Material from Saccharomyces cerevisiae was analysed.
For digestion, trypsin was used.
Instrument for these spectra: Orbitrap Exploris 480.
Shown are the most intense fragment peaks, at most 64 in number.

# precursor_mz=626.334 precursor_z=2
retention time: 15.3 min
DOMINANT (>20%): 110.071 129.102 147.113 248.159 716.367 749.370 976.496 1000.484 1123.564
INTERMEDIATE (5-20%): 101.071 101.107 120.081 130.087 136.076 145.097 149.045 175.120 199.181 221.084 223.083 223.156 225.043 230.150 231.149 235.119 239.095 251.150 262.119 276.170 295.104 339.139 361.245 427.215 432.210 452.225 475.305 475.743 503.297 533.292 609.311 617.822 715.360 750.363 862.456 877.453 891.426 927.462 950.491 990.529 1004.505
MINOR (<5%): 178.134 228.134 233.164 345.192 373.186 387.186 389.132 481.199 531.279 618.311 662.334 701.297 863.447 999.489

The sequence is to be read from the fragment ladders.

Converting the precursor at m/z 626.334 (2+) to neutral mass gives 1250.653 Da.

Reading from the C-terminal end, the y series starts at water plus a proton (19.018):
y1 147.113: +128.095 = K
y2 248.159: +101.046 = T
y3 361.245: +113.086 = L/I
y5 533.292: +172.047 = possibly D + G
y6 662.334: +129.042 = E
y7 749.370: +87.036 = S
y8 862.456: +113.086 = L/I
y9 976.496: +114.040 = N
y10 1123.564: +147.068 = F
Step from the final y ion to the whole peptide (MH+): 128.10 = K

b series, N-terminal end first, starting from the mass of a proton (1.007):
b2 276.170: +275.163 = possibly F + K
b4 503.297: +227.127 = possibly A + R, or L/I + N, or Q + V
b ion 891.426: +388.129 = an unread stretch
b ion 1004.505: +113.079 = L/I
What remains between the final b ion and the whole peptide (MH+, less water)? 229.15 = possibly K + T

These steps get as far as KFNLSE<172.047>LTK, leaving the gaps open. L is written for L/I.

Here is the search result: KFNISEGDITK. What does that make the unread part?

172.047: GD, 172.048 by calculation
Its calculated mass is 1250.651 Da, and the precursor gives 1250.653.

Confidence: confident
Peak annotations: 129.102 = y1-H2O | 749.370 = y7 | 976.496 = y9 | 1123.564 = y10 | 147.113 = y1 | 248.159 = y2 | 891.426 = b8 | 120.081 = imm. F | 130.087 = y1-NH3 | 862.456 = y8 | 276.170 = b2 | 361.245 = y3 | 101.107 = a1 | 617.822 = precursor-NH3²⁺ | 533.292 = y5 | 1004.505 = b9 | 475.305 = a4 | 503.297 = b4 | 230.150 = y2-H2O | 389.132 = int. SEGD | 387.186 = int. ISEG | 373.186 = b3-NH3 | 662.334 = y6